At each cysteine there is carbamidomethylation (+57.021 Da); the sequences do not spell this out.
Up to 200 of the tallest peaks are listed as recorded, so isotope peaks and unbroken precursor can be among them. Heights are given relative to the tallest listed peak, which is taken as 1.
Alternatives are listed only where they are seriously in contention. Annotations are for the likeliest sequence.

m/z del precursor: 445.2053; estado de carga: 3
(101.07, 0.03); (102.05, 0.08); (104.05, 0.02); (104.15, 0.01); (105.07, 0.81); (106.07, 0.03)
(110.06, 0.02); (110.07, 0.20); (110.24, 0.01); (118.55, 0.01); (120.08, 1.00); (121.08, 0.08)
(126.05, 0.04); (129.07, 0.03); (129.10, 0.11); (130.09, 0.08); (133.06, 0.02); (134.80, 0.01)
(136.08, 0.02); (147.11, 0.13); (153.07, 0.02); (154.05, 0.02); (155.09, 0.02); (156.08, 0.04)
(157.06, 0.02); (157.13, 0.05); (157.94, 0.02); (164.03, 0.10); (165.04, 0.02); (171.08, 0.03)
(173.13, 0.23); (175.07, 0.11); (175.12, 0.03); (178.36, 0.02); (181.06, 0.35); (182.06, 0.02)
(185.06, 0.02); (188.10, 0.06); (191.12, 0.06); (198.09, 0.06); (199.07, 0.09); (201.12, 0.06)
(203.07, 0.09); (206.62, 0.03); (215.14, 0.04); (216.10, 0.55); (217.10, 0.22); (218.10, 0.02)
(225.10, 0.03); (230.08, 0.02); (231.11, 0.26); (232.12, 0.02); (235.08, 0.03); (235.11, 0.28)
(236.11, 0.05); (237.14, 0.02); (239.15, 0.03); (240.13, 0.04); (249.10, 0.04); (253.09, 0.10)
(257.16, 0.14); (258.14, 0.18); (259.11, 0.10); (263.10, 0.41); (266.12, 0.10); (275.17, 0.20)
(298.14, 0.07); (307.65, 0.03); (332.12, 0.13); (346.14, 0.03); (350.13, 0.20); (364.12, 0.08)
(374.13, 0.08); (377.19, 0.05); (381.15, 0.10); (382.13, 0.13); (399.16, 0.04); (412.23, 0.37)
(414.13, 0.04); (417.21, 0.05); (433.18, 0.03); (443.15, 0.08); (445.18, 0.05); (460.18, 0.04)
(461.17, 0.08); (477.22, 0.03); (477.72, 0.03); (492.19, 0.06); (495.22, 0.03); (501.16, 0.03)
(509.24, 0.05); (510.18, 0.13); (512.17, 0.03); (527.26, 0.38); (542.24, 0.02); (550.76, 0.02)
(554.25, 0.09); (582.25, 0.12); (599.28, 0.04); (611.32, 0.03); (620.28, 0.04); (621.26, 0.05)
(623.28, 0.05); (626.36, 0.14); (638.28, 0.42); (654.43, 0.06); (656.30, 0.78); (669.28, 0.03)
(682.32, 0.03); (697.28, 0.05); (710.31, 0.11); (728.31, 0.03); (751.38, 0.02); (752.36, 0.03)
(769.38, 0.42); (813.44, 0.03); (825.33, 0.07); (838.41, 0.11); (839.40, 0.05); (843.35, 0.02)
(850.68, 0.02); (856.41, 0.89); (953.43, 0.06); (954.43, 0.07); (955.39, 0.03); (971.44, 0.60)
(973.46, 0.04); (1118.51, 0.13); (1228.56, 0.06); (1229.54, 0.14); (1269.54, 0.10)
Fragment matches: 147.11 is y1; 275.17 is y2; 412.23 is y3; 206.62 is y3^2; 527.26 is y4; 656.30 is y5; 769.38 is y6; 856.41 is y7; 971.44 is y8; 1118.51 is y9; 216.10 is b2; 129.10 is y1-18; 130.09 is y1-17; 257.16 is y2-18; 258.14 is y2-17; 509.24 is y4-18; 638.28 is y5-18; 751.38 is y6-18; 838.41 is y7-18; 953.43 is y8-18; 477.22 is y8-18^2; 550.76 is y9-18^2; 1228.56 is y10-18; 1229.54 is y10-17; 198.09 is b2-18; 199.07 is b2-17; 346.14 is b3-17; 460.18 is b4-18; 461.17 is b4-17; 188.10 is a2; 173.13 is int SL-28; 175.07 is int DS-28; 185.06 is int DS-18; 201.12 is int SL; 203.07 is int DS; 225.10 is int DH-28; 235.11 is int FD-28; 253.09 is int DH; 263.10 is int FD; 266.12 is int HQ; 332.12 is int FDS-18; 350.13 is int FDS; 364.12 is int EDH-18; 381.15 is int DHQ; 382.13 is int EDH; 495.22 is int LEDH; 101.07 is imm(Q); 102.05 is imm(E); 110.07 is imm(H); 120.08 is imm(F); 121.08 is imm(F) isotope; 236.11 is int FD-28 isotope; 477.72 is y8-18^2 isotope; 954.43 is y8-18 isotope
Possible sequences:
- SQFDSLEDHQK - secure, 99%
Mods: none
Monoisotopic mass: 1332.5946 Da
Share of listed intensity explained: 68%
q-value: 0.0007
Stretches of unproven order: S1-Q2

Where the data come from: Protease for the digest: trypsin. MS/MS acquired on Orbitrap Fusion Lumos.